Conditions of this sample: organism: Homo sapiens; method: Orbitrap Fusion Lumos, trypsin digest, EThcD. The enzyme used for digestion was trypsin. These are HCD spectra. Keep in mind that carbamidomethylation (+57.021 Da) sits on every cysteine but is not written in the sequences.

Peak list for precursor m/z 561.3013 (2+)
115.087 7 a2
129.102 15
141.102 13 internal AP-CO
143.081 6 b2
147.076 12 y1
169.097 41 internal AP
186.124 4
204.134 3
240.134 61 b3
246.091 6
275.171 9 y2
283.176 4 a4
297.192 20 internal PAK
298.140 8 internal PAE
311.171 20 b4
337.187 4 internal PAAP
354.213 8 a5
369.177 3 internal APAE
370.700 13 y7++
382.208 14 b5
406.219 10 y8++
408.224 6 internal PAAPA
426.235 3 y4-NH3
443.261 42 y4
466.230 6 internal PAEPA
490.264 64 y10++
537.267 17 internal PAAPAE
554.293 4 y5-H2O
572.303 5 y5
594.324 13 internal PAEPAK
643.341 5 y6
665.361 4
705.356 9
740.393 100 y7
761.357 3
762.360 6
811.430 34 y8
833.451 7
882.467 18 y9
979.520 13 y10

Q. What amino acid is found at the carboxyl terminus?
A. It is glutamine (Q).

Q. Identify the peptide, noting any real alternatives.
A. AAPAAPAEPAKQ (confidence 0.99)

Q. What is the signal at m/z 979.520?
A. At m/z 979.520 the ion is y10, which denotes the last 10 residues (PAAPAEPAKQ), charge 1+.

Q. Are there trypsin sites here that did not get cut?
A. Missed sites: 1, after K11.

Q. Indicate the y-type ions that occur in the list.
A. y1, y2, y4, y5, y6, y7, y8, y9 and y10.

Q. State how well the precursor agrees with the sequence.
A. Theoretical m/z = 561.3011, thus error = +0.3 ppm.